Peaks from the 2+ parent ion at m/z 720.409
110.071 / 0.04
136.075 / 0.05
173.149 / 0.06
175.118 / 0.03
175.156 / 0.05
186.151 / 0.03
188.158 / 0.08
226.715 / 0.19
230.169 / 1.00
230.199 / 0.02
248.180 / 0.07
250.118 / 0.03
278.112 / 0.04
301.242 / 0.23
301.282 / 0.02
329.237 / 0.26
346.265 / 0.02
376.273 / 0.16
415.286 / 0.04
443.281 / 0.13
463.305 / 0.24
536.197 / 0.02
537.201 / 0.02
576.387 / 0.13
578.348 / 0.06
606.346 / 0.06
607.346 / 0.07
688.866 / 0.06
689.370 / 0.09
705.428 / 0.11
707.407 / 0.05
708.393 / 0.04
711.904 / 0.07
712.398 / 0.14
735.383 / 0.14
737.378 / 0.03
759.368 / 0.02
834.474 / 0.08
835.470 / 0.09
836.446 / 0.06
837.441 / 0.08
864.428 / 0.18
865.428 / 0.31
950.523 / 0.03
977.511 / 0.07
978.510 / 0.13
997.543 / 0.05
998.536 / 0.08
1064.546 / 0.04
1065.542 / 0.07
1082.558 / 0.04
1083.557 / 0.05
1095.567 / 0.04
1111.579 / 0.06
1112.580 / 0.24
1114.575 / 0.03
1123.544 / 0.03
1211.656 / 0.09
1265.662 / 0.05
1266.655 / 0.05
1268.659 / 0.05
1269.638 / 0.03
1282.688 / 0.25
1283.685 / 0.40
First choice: [TMT6plex]-VNYEEISK[TMT6plex] [99%]
Formula: C59[13C]8H108N12[15N]2O20
Calculated mass: 1438.8073 Da
Share of listed intensity explained: 48%
Measured neutral mass: 1438.803 Da
Residues the ladder does not order: none
Matched peaks: 136.08 is imm Y, 230.17 is tag ion, 301.24 is a1, 329.24 is b1, 376.27 is y1, 415.29 is a2, 443.28 is b2, 463.31 is y2, 536.20 is internal NYEE, 576.39 is y3, 578.35 is a3, 606.35 is b3, 705.43 is y4, 711.90 is parent-NH3++, 735.38 is b4, 834.47 is y5, 864.43 is b5, 977.51 is b6, 997.54 is y6, 1064.55 is b7, 1111.58 is y7

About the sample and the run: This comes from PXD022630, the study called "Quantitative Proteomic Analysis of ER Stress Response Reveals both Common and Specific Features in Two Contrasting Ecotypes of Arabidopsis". Source species: Arabidopsis thaliana. Digestion protease: trypsin. The instrument was Q Exactive, and the fragmentation method was HCD.